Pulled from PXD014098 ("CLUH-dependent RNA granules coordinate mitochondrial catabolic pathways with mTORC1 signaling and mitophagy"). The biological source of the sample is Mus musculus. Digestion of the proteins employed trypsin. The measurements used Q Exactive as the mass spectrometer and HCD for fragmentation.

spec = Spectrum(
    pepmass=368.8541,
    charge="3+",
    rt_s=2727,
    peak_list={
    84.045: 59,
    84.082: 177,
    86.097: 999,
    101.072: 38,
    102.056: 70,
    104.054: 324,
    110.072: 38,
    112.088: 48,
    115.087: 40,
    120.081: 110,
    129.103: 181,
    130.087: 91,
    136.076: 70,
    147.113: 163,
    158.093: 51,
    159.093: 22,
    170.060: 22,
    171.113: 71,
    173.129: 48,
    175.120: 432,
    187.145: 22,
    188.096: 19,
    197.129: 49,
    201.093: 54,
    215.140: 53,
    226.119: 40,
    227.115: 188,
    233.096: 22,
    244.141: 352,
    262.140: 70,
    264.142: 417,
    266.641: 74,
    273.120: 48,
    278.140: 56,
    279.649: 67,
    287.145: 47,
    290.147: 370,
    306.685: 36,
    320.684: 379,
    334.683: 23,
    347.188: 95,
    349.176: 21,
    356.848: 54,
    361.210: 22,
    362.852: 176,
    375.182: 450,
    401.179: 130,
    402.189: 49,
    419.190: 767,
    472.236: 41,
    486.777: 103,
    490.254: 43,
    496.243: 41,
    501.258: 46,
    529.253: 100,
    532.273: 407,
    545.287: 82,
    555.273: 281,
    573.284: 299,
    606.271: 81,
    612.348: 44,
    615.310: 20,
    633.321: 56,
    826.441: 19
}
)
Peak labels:
* 175.12 = y1 +R
* 290.15 = y2 +D
* 419.19 = y3 +E
* 532.27 = y4 +L
* 266.64 = y4^2
* 633.32 = y5 +T
* 244.14 = b2 +SR
* 375.18 = b3 +M
* 188.10 = b3^2
* 472.24 = b4 +P
* 573.28 = b5 +T
* 287.15 = b5^2
* 158.09 = y1-NH3
* 273.12 = y2-NH3
* 401.18 = y3-H2O
* 201.09 = y3-H2O^2
* 615.31 = y5-H2O
* 227.12 = b2-NH3
* 555.27 = b5-H2O
* 278.14 = b5-H2O^2
* 334.68 = b6-H2O^2
* 347.19 = a3
* 545.29 = a5
* 362.85 = parent-H2O^3
* 187.15 = internal TL-CO
* 197.13 = internal TL-H2O
* 215.14 = internal TL
* 84.05 = imm. E-H2O
* 86.10 = imm. L/I
* 102.06 = imm. E
* 104.05 = imm. M
* 112.09 = imm. R-NH3
Match: SRMPTLEDR [near certain]
Modified residues: none; Mass error: +1.0 ppm; Bonds covered: 7 of 8; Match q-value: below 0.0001; Protein match: Cytochrome P450 2F2 (Cyp2f2, P33267); Position in protein: 335-343; Taxon: Mus musculus; Neutral mass: 1103.540 Da; Stretches of unproven order: S1-R2